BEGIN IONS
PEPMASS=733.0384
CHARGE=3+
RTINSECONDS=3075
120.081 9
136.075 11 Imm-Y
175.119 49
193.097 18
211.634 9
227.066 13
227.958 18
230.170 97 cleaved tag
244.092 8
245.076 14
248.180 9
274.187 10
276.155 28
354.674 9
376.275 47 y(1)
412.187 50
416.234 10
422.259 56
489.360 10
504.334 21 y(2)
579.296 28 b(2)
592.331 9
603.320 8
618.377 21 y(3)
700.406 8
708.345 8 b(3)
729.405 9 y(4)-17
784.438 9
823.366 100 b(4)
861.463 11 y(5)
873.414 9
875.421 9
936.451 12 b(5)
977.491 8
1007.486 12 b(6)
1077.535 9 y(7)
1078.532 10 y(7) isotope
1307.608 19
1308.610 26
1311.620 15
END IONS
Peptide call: [+229.1629]-YE[+57.0215]EDLALTDDQNQK[+229.1629] 70% or none of these 30%
Measured neutral mass: 2196.093 Da

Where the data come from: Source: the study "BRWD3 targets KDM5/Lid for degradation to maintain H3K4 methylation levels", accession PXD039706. The sample was prepared from Drosophila melanogaster. Sample conditions: material: embryos; time: 18-24 h after egg laying; extract: anti-HA immunoprecipitation; mixed conditions: BRWD3-HA IP and Oregon-R control IP, 3 replicates each. Cleavage enzyme: trypsin. Note that the data were acquired on Orbitrap Fusion with HCD fragmentation.